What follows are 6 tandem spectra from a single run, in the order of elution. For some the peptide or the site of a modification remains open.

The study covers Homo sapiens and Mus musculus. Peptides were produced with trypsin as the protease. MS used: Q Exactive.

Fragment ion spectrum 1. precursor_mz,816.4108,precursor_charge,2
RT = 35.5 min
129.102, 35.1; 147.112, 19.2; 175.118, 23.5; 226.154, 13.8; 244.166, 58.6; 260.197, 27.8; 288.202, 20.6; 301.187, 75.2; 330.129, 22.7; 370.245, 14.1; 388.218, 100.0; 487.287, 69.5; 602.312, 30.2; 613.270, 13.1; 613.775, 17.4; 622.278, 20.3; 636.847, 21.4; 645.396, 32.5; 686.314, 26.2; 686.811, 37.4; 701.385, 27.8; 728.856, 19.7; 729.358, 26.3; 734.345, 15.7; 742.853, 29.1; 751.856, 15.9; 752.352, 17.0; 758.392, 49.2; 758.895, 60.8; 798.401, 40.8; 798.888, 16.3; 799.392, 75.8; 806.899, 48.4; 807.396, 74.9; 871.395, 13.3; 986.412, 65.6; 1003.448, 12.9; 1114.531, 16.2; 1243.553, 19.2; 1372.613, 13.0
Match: DNELRENDKEQLK isolated at M+1
Assignment confidence: 99%
Modifications: none
Explained intensity: 49%
Cleavages seen: 8 of 12
Neutral mass: 1630.807 Da (M+1 peak)
What each peak is: prec-NH3++ = 807.396; b8 = 986.412; y12++ isotope = 758.895; y12++ = 758.392; prec-H2O++ = 806.899; b11++ isotope = 686.811; y1-H2O = 129.102; y5 = 645.396; b12++ = 742.853; y2 = 260.197; b11++ = 686.314; y10++ = 636.847; b10++ = 622.278; y1 = 147.112; b10 = 1243.553; b10-NH3++ = 613.775; b9 = 1114.531; b12-NH3++ = 734.345; y3-H2O = 370.245; b7 = 871.395; b10-H2O++ = 613.270

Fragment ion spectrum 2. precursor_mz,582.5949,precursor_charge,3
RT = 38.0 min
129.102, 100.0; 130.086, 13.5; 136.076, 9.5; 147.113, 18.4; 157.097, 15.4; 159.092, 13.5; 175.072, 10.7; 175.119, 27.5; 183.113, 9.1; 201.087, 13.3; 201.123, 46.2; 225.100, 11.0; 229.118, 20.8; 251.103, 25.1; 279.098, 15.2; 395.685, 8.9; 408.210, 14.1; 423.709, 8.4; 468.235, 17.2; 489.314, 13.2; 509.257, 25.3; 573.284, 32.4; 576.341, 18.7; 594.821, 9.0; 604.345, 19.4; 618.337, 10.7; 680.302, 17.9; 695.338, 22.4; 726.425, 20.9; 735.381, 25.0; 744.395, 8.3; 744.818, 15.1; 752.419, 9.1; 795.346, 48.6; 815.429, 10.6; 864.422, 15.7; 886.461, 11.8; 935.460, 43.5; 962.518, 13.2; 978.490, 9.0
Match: DSEKKSDMEWTSSSK isolated at M+1
Assignment confidence: 90%
Modifications: none
Explained intensity: 28%
Cleavages seen: 5 of 14
Neutral mass: 1744.763 Da (M+1 peak)
What each peak is: y1-H2O = 129.102; y5 = 509.257; y6 = 695.338; y1 = 147.113; y4 = 408.210; y1-NH3 = 130.086; imm. W = 159.092; a2 = 175.072; b7++ = 395.685

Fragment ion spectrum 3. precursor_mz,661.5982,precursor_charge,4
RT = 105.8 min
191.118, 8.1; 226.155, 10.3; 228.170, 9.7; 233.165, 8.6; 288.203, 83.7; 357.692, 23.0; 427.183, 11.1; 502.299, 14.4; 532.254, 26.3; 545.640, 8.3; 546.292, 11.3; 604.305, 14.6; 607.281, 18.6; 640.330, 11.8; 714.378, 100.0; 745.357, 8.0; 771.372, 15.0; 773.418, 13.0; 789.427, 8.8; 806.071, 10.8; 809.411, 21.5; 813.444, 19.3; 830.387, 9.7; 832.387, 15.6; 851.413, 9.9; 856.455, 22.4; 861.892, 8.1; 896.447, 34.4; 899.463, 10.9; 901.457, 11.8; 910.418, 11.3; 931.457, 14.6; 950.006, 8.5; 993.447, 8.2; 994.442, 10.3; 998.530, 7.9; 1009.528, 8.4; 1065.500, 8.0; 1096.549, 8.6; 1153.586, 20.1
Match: MKGNVDISAPKIEGEMQVPDVDIR isolated at M+2
Assignment confidence: 35%
Not ruled out: MKGN(+0.98)VDISAPKIEGEMQVPDVDIR isolated at M+1 (20%)
Neutral mass: 2642.364 Da (M+2 peak)
What each peak is, assuming the first: y6 = 714.378; y2 = 288.203; y6++ = 357.692; y7 = 813.444; y4 = 502.299; internal PDVD = 427.183

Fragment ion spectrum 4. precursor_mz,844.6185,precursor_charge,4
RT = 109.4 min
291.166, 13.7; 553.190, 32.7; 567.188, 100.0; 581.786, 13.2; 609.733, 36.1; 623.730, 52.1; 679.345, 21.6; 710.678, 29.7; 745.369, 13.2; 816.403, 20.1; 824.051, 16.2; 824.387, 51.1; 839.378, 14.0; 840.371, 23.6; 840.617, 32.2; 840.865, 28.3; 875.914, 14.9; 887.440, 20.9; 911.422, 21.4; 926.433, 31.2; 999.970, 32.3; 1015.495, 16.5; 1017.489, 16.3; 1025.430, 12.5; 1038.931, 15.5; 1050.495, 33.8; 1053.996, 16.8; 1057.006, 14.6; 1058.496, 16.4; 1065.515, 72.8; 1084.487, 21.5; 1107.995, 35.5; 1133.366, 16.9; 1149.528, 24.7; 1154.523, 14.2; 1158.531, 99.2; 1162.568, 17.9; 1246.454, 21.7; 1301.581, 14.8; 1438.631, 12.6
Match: SGNSDVYENEIPGGQYTNLHFQAHSMGLGSK, carrying a calcium ion in place of two protons (+37.947 Da) at an undetermined site
Assignment confidence: 40%
Neutral mass: 3374.445 Da
What each peak is: y20++ = 1065.515; prec-NH3++++ isotope = 840.617; y20+++ = 710.678; prec-NH3++++ 2nd isotope = 840.865; prec-NH3++++ = 840.371; b11 = 1246.454; y7 = 679.345; y9 = 887.440; y8 = 816.403; y11 = 1162.568; b10 = 1133.366; y10 = 1015.495; y20-NH3++ = 1057.006; y3 = 291.166; y11++ = 581.786

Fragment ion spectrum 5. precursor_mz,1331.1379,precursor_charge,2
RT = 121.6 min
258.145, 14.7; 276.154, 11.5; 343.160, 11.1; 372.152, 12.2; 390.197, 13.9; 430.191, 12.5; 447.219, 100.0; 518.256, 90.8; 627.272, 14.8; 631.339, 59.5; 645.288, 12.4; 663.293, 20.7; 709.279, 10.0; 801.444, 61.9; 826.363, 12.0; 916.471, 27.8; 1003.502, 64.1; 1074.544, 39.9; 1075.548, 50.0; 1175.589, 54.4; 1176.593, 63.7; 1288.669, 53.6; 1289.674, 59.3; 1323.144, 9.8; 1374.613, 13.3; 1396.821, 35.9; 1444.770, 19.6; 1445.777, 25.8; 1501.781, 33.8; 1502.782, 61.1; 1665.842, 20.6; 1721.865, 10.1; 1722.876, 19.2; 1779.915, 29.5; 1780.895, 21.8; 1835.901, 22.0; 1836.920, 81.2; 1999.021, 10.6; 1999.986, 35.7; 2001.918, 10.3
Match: VSSSSSGAYGGGYGGVLTASDGLLAGNEK
Assignment confidence: 99%
Modifications: none
Explained intensity: 78%
Cleavages seen: 16 of 28
Neutral mass: 2660.261 Da
What each peak is: y4 = 447.219; y5 = 518.256; y10 = 1003.502; y12 isotope = 1176.593; y8 = 801.444; y16 isotope = 1502.782; y6 = 631.339; y13 isotope = 1289.674; y12 = 1175.589; y13 = 1288.669; y11 isotope = 1075.548; y11 = 1074.544; y16 = 1501.781; y9 = 916.471; y15 isotope = 1445.777; y20 = 1835.901; b8 = 663.293; y15 = 1444.770; y18 isotope = 1722.876; y2-H2O = 258.145; y3 = 390.197; b5-H2O = 430.191; b8-H2O = 645.288; internal AGNE = 372.152; b9 = 826.363; y2 = 276.154; b4-H2O = 343.160; y18 = 1721.865

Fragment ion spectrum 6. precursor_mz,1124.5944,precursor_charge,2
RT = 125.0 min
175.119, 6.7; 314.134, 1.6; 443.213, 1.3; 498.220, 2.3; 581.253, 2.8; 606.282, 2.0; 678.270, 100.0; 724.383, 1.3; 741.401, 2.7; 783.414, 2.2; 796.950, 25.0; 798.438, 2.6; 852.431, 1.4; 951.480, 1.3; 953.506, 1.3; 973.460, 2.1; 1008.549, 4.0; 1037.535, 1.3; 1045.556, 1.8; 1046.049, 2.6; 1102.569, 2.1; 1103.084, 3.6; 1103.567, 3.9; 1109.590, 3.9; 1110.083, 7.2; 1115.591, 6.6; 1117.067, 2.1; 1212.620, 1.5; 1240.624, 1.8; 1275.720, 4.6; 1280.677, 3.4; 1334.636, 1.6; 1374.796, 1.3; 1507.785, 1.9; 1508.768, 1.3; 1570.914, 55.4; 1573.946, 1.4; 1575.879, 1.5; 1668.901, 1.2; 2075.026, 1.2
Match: ASPSPTDPVVPAVPIGPPPAGFR and a sodium ion in place of a proton (+21.982 Da), position not fixed by the fragments
Assignment confidence: 40%
Neutral mass: 2247.174 Da
What each peak is: b7 = 678.270; y16 = 1570.914; y1 = 175.119; prec-H2O++ = 1115.591; y13 = 1275.720; y10 = 1008.549; y7 = 741.401; y8 = 798.438; y21++ isotope = 1046.049; b10 = 973.460; b16 = 1507.785; y21++ = 1045.556; b13 = 1240.624; a13 = 1212.620; y7-NH3 = 724.383; y19++ = 953.506; y14 = 1374.796